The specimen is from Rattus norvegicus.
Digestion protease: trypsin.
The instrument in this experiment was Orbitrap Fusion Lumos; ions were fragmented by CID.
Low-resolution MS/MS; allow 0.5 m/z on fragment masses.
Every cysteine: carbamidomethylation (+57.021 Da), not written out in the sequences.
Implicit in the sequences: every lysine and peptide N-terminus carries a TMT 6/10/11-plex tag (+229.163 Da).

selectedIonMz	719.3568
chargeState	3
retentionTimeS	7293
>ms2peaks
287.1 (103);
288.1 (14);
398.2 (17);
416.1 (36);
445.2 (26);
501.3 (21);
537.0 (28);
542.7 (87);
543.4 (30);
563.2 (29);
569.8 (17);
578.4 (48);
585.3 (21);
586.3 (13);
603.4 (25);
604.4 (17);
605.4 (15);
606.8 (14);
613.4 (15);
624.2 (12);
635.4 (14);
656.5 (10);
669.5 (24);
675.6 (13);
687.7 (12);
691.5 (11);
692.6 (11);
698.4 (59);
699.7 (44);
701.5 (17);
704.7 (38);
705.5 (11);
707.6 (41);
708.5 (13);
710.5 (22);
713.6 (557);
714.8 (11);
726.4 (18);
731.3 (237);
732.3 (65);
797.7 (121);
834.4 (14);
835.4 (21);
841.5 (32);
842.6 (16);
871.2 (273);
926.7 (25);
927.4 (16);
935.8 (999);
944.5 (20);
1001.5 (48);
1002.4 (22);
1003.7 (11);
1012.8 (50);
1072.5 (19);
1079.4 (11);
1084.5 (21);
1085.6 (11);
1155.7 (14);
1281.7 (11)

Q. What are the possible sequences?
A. LQAALDNEAGGRPAM(+15.99)EPGN
Match probability: 99%
Next best: n/a

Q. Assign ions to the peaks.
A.
935.8 b16^2
871.2 b15^2
731.3 y7
797.7 b14^2
287.1 y3
542.7 b8^2
732.3 y7 M+1
578.4 b9^2
1001.5 y10
416.1 y4
841.5 b6
563.2 y5
537.0 y11^2
1002.4 y10 M+1
1084.5 b8
501.3 y10^2
944.5 y9
1072.5 y11
842.6 b6 M+1
1085.6 b8 M+1